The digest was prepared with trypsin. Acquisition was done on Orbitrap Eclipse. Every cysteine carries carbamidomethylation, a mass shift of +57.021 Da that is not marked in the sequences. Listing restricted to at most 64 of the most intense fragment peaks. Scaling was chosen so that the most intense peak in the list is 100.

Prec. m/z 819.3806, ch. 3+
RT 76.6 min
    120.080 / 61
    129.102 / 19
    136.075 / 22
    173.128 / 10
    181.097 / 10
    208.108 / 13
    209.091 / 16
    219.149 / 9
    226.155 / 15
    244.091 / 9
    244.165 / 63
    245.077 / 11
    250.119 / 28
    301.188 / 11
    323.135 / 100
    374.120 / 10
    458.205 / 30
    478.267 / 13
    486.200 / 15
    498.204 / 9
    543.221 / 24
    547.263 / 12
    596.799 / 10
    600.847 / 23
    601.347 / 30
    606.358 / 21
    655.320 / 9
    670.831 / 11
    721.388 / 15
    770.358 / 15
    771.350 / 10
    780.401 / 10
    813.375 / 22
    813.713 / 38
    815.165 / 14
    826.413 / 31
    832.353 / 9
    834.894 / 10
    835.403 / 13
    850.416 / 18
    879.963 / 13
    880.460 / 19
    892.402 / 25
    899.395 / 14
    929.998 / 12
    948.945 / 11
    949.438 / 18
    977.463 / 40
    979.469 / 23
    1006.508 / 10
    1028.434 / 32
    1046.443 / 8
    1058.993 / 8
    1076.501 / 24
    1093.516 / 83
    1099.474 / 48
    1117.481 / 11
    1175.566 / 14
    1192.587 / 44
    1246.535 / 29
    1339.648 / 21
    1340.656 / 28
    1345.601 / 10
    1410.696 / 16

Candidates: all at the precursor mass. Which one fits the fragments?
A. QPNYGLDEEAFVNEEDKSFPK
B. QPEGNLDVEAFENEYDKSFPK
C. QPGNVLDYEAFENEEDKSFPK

QPNYGLDEEAFVNEEDKSFPK, labeled A. b and y ions matched to peaks: 20 for A, 4 for B and 8 for C.

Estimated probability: 99%
Labelled peaks: immonium F 120.080 | y1-H2O 129.102 | immonium Y 136.075 | b2-H2O 208.108 | b2-NH3 209.091 | y2-H2O 226.155 | int(NE) 244.091 | y2 244.165 | int(DE) 245.077 | b3-NH3 323.135 | int(DEE) 374.120 | y4 478.267 | b4-NH3 486.200 | b5-NH3 543.221 | y9++ 547.263 | y10++ 596.799 | y5 606.358 | b6-H2O 655.320 | y6 721.388 | y13++ 770.358 | p-H2O+++ 813.375 | p-NH3+++ 813.713 | y14++ 834.894 | y14++ iso1 835.403 | y7 850.416 | y15++ 892.402 | b8-H2O 899.395 | y16++ 948.945 | y16++ iso1 949.438 | y17++ 977.463 | y8 979.469 | b9-H2O 1028.434 | b9 1046.443 | y18++ 1058.993 | y9-NH3 1076.501 | y9 1093.516 | b10-H2O 1099.474 | b10 1117.481 | y10-NH3 1175.566 | y10 1192.587 | b11-H2O 1246.535 | y11 1339.648 | y11 iso1 1340.656 | b12-H2O 1345.601 | y12 1410.696